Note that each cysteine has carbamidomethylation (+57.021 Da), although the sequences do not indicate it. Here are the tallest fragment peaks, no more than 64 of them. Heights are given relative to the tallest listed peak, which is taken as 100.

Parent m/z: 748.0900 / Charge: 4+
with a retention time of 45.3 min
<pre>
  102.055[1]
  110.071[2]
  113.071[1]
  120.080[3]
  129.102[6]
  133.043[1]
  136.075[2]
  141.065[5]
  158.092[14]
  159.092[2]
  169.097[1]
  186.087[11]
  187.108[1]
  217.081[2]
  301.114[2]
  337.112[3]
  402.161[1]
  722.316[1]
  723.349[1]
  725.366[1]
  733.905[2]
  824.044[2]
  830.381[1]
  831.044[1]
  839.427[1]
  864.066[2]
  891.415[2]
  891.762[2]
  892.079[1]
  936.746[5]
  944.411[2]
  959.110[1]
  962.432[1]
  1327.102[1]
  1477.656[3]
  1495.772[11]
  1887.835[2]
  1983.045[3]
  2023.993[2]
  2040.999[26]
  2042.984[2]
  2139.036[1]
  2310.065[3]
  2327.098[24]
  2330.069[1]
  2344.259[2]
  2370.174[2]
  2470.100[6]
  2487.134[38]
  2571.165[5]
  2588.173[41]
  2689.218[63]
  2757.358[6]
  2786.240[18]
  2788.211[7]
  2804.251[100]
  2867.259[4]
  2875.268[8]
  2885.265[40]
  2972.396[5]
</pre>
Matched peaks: imm(E) (102.06); imm(H) (110.07); imm(C(cam)) (133.04); a2 (158.09); imm(W) (159.09); b2 (186.09); int DT (217.08); b3 (301.11); b4 (402.16); y11++ (733.91); y23+++ (959.11); y15-NH3 (2023.99); y15 (2041.00); y18-NH3 (2310.07); y18 (2327.10); y19-NH3 (2470.10); y19 (2487.13); y20-NH3 (2571.17); y20 (2588.17); y21 (2689.22); y22-H2O (2786.24); y22 (2804.25); y23 (2875.27)
Peptide matches:
1) NADTTCGNDWVCEHRWRQIRNMVA | high
PTMs: only the fixed ones
Formula: C123H189N43O39S3
Calculated monoisotopic mass: 2988.3290 Da
Explained intensity: 74%
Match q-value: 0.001
Precursor neutral mass: 2988.331 Da
Order not fixed by the main ion series: G7-D9, W10-E13, H14-A24

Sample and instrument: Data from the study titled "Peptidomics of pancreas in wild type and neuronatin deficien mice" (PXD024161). The specimen is from Mus musculus. Recorded for this sample: material: pancreas; extract: peptides, guanidine HCl extraction and solid phase extraction, reduced and alkylated. No protease was added before measurement. Instrument: Q Exactive.